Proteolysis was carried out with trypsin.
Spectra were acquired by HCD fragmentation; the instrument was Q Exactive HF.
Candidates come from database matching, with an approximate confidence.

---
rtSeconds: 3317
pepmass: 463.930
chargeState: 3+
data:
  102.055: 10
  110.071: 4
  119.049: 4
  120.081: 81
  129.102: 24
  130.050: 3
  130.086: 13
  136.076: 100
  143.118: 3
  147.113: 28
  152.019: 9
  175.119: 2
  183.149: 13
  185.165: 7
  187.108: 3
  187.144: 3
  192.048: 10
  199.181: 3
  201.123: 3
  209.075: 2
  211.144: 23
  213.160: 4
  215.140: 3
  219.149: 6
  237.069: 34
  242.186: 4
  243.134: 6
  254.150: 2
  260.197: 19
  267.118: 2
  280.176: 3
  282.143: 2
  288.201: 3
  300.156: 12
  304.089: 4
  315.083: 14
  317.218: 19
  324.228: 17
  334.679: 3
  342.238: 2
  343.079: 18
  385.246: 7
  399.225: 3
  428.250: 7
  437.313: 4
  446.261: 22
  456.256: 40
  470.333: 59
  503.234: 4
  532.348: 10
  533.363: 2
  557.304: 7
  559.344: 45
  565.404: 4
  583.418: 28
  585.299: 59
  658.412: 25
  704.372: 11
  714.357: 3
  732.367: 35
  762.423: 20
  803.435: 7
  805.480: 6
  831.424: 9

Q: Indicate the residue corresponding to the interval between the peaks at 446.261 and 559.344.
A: Gap: 113.083 | Match: leucine or isoleucine (L/I) | Residue mass: 113.084

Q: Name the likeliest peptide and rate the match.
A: RALDEFVIEGIK (confidence 0.99)

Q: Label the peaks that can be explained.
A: immonium E = 102.055 | immonium F = 120.081 | y1-H2O = 129.102 | y1-NH3 = 130.086 | y1 = 147.113 | int VI-CO = 185.165 | int VI = 213.160 | int IE-CO = 215.140 | y2-H2O = 242.186 | int IE = 243.134 | y2 = 260.197 | y5++ = 280.176 | int ALD = 300.156 | y3 = 317.218 | int VIEG = 399.225 | y4-H2O = 428.250 | y4 = 446.261 | b4 = 456.256 | a5 = 557.304 | y5 = 559.344 | b5 = 585.299 | y6 = 658.412 | a6 = 704.372 | b6-H2O = 714.357 | b6 = 732.367 | y7 = 805.480